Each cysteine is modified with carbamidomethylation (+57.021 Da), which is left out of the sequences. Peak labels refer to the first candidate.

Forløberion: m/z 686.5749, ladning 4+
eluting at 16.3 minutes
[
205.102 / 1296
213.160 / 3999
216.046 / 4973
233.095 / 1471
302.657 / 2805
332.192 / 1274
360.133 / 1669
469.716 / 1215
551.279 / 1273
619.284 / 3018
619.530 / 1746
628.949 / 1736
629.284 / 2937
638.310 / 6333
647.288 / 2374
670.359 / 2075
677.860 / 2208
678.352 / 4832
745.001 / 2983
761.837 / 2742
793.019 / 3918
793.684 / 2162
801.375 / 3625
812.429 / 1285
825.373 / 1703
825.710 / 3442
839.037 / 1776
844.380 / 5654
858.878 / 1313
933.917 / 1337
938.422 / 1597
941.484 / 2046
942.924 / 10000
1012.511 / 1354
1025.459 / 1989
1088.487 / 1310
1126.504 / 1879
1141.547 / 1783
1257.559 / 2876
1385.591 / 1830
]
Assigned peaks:
y5+	551.279
y6+ +S	638.310
y7+ +Y	801.375
y8+ +H	938.422
y8++	469.716
y9+ +S	1025.459
y10+ +T	1126.504
y11+ +M	1257.559
y11++	629.284
y12+ +Q	1385.591
y13++ +H	761.837
y15++ +GH	858.878
y17++ +PA	942.924
y17+++	628.949
y20++ +PGH	1088.487
y21+++ +G	745.001
y23+++ +GS	793.019
y24+++ +P	825.373
y24++++	619.284
y25+++ +G	844.380
b2+ +VL	213.160
y17-H2O++	933.917
internal-MT-CO	205.102
internal-MT	233.095
y24++++ 13C	619.530
y24+++ 13C	825.710
Putative IDs:
  VLGPGSGPGHPAGHHQMTSHYSTSSTR (almost certain, 99%)
Elemental formula: C115H175N39O38S
Monoisotopic mass: 2742.2681 Da
Mass error: +0.9 ppm
Explained intensity: 69%
Cleavages seen: 16 of 26
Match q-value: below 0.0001
Protein match: Major egg antigen p40 (EmuJ_000236400, A0A087W1D6)
Position in protein: 153-179
Protein's organism: Echinococcus multilocularis
Observed mass: 2742.270 Da
Order not shown by the fragments: V1-L2, G5-S6, P8-H10, P11-A12, G13-H14, T23-R27

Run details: Species sampled: Echinococcus multilocularis. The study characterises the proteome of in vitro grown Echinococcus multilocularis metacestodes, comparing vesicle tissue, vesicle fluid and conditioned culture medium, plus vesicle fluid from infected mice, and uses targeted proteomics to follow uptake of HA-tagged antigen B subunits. The sample: material: metacestode vesicle tissue; method: nanoLC C18, Q Exactive, data-dependent label-free. The protease used was trypsin. Method used for fragmentation: HCD.